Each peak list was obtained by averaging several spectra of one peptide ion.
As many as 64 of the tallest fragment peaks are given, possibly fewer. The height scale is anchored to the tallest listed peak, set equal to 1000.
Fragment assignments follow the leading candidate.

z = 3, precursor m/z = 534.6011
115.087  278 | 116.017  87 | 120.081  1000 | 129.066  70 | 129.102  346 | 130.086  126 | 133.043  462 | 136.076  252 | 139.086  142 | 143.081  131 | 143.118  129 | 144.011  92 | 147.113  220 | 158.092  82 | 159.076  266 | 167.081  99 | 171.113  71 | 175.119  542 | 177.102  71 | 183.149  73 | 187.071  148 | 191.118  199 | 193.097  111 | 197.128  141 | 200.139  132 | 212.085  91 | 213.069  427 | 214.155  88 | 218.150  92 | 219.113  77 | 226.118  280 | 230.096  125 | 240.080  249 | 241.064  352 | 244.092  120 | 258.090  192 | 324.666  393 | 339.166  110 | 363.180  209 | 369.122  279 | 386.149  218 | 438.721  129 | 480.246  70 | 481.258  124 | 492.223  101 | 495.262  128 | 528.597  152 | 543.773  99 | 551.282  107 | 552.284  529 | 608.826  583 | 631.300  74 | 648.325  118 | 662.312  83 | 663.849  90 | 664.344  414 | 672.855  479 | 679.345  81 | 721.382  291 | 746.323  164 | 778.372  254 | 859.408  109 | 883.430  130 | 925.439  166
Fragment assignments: {"175.119": "y1 +R", "363.180": "y3 +GM", "492.223": "y4 +E", "648.325": "y5 +R", "324.666": "y5 2+", "438.721": "y7 2+ +ID", "495.262": "y8 2+ +L", "552.284": "y9 2+ +N", "608.826": "y10 2+ +I", "672.855": "y11 2+ +Q", "721.382": "y12 2+ +P", "481.258": "y12 3+", "258.090": "b2 +C[Carbamidomethyl]P", "386.149": "b3 +Q", "158.092": "y1-NH3", "631.300": "y5-NH3", "746.323": "y6-NH3", "859.408": "y7-NH3", "543.773": "y9-NH3 2+", "663.849": "y11-H2O 2+", "664.344": "y11-NH3 2+", "240.080": "b2-H2O", "369.122": "b3-NH3", "133.043": "a1", "230.096": "a2", "528.597": "precursor-H2O 3+", "159.076": "int(EG-CO)", "187.071": "int(EG)", "226.118": "int(PQ)"}
Assignment: C[Carbamidomethyl]PQINLIDREGMR, probability 99%
Mods: carbamidomethylation on C1
Chemical formula: C65H112N22O21S2
Monoisotopic mass: 1600.7814 Da
Cleavages seen: 10 of 12
Organism: Escherichia coli
Order taken from the database: I7-D8, G11-M12

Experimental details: Organism: Escherichia coli. Fragmentation mode: HCD.